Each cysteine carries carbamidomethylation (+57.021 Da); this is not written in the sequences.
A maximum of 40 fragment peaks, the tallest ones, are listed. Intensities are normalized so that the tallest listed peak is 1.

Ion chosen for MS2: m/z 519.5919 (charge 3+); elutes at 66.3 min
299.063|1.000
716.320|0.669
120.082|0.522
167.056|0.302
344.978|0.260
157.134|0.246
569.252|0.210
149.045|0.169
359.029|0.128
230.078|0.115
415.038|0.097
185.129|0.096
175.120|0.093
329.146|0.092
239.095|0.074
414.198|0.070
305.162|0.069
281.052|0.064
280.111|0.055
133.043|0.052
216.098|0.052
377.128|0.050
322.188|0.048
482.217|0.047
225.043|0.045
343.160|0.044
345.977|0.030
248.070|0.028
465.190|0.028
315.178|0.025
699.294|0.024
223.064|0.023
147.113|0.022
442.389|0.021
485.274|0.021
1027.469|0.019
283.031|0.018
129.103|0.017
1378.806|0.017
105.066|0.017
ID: ALNDVNTIFSCFR
Conf.: firm, 99%
Calculated mass: 1555.7453 Da
Precursor error: +5.5 ppm
Share of listed intensity explained: 51%
Bonds covered: 7 of 12
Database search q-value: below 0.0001
Source protein: Acetyltransferase (GNAT) domain protein (TPHV1_420005, A0A0B7GVK6)
Protein positions: 131-143
Neutral mass: 1555.754 Da
Order not shown by the fragments: A1-L2, N3-D4, V5-I8
Peak annotations:
- y1, 175.120
- y2, 322.188
- y3, 482.217
- y4, 569.252
- y5, 716.320
- b2, 185.129
- b4, 414.198
- y2-NH3, 305.162
- y3-NH3, 465.190
- y5-NH3, 699.294
- y8-NH3, 1027.469
- a2, 157.134
- internal-NT, 216.098
- internal-ND, 230.078
- internal-SC, 248.070
- internal-NDV, 329.146
- internal-LND, 343.160
- imm F, 120.082
- imm C(cam), 133.043

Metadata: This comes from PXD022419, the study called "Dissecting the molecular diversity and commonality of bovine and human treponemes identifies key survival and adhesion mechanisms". Conditions of this sample: material: cell pellet. Digested with trypsin. Instrument | Q Exactive.